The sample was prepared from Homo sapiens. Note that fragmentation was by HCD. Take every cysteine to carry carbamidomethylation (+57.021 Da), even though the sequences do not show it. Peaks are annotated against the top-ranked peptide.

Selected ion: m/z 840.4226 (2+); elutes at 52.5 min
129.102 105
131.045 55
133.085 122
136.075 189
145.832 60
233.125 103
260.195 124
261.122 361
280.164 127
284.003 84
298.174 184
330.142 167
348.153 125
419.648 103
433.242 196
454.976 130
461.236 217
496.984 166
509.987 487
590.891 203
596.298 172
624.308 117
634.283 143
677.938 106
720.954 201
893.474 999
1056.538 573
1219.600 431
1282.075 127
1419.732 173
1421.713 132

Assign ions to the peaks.
y2 +LK 260.195
y7 893.474
y8 +Y 1056.538
y9 +Y 1219.600
b2 +YP 261.122
b3 +S 348.153
b4 +L 461.236
y1-H2O 129.102
b3-H2O 330.142
a2 233.125
a4 433.242
internal PSL-H2O 280.164
internal PSL 298.174
internal PEMYI 634.283
imm Y 136.075

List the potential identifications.
YPSLYYPEMYILK - very high, 99%